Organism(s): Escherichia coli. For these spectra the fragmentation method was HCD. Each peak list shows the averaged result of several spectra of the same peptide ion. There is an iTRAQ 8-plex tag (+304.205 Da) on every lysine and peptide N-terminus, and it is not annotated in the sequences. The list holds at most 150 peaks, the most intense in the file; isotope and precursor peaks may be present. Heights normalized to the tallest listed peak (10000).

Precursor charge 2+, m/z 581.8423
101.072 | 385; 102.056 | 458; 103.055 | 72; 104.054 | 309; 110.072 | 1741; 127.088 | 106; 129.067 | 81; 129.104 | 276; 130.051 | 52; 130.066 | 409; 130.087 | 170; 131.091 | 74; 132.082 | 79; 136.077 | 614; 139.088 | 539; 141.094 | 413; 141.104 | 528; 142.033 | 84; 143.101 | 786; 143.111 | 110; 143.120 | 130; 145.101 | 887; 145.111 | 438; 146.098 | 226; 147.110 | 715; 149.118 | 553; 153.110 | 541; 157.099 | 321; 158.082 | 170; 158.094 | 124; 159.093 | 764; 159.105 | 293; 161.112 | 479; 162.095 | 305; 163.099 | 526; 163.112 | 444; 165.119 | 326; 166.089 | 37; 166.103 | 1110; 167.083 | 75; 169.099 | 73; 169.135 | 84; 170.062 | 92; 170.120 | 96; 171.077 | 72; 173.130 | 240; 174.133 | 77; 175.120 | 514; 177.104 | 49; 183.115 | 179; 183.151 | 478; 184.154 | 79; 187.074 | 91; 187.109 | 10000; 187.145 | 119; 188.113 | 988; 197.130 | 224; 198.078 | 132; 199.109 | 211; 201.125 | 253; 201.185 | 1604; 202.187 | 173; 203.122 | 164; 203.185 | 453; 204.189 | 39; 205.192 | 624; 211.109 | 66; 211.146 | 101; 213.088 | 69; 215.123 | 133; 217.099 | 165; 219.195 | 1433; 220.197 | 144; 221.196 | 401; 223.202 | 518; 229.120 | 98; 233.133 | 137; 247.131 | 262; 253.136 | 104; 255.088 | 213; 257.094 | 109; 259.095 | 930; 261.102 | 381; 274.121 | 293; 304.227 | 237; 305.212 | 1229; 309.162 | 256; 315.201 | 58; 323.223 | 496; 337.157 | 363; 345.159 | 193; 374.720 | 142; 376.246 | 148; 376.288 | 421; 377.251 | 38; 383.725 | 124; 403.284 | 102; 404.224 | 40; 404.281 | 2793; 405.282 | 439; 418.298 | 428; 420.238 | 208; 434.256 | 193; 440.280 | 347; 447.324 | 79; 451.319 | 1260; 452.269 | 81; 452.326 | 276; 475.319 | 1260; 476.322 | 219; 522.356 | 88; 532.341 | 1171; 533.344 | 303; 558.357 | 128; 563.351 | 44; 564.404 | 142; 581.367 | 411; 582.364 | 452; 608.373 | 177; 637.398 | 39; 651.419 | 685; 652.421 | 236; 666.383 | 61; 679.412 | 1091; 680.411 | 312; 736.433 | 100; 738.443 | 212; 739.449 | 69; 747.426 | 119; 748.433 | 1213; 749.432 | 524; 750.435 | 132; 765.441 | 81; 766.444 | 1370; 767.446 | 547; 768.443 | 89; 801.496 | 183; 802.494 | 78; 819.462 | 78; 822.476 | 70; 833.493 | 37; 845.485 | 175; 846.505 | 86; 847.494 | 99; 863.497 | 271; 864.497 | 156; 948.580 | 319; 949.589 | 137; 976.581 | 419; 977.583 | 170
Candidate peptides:
1. VAGFSPIPA (prob. 99%)
Modifications: only the fixed ones; Chemical formula: C48[13C]7H87N12[15N]O14; Stretches of unproven order: P8-A9
Peaks accounted for: 187.109 [y2+], 404.281 [b1+], 766.444 [b5+], 475.319 [b2+], 305.212 [intact tag], 748.433 [b5-H2O+], 532.341 [b3+], 679.412 [b4+], 188.113 [y2+ M+1], 651.419 [a4+], 767.446 [b5+ M+1], 749.432 [b5-H2O+ M+1], 405.282 [b1+ M+1], 376.288 [a1+], 976.581 [b7+], 948.580 [a7+], 680.411 [b4+ M+1], 533.344 [b3+ M+1], 863.497 [b6+], 652.421 [a4+ M+1], 476.322 [b2+ M+1], 738.443 [a5+], 845.485 [b6-H2O+], 977.583 [b7+ M+1], 864.497 [b6+ M+1], 949.589 [a7+ M+1], 750.435 [b5-H2O+ M+2], 768.443 [b5+ M+2], 447.324 [a2+], 169.099 [y2-H2O+], 739.449 [a5+ M+1]